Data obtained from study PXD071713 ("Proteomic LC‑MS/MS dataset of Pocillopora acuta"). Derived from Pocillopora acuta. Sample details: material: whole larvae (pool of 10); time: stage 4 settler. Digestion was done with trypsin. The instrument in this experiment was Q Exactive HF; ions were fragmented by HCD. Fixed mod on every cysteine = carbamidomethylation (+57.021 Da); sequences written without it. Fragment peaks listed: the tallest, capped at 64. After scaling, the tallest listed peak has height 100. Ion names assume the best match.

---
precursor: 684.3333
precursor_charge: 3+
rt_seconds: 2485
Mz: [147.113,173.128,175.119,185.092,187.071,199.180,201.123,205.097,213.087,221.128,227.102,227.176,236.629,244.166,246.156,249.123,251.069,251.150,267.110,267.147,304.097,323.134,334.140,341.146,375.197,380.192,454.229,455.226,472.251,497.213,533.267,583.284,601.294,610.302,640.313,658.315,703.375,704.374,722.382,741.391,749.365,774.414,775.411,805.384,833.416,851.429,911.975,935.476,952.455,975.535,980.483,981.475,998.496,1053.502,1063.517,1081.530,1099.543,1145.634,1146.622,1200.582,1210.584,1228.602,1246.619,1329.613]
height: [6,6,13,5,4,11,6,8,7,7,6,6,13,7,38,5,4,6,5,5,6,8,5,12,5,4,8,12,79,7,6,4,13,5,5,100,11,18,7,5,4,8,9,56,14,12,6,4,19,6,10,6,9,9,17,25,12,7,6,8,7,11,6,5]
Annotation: 175.119: y1 +R; 246.156: y2 +A; 375.197: y3 +E; 472.251: y4 +P; 236.629: y4 2+; 601.294: y5 +E; 658.315: y6 +G; 805.384: y7 +F; 952.455: y8 +F; 1053.502: y9 +T; 1329.613: y11 +EF; 722.382: b6; 851.429: b7 +E; 998.496: b8 +F; 1099.543: b9 +T; 1246.619: b10 +F; 455.226: y4-NH3; 583.284: y5-H2O; 213.087: b2-H2O; 341.146: b3-H2O; 454.229: b4-H2O; 704.374: b6-H2O; 833.416: b7-H2O; 980.483: b8-H2O; 981.475: b8-NH3; 1081.530: b9-H2O; 1228.602: b10-H2O; 187.071: int(GE); 199.180: int(LL-CO); 205.097: int(FG); 221.128: int(FT-CO); 227.102: int(EP); 227.176: int(LL); 249.123: int(FT); 251.150: int(LH); 267.110: int(HE); 334.140: int(FGE); 380.192: int(LHE)
Possible sequences: {"ETQLLHEFTFFGEPEAR": 0.99}
PTMs: none
Chemical formula: C94H135N23O29
Calculated monoisotopic mass: 2049.9796 Da
Mass error: -0.7 ppm
Matched intensity: 77%
Cleavages seen: 11 of 16
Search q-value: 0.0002
Neutral mass: 2049.978 Da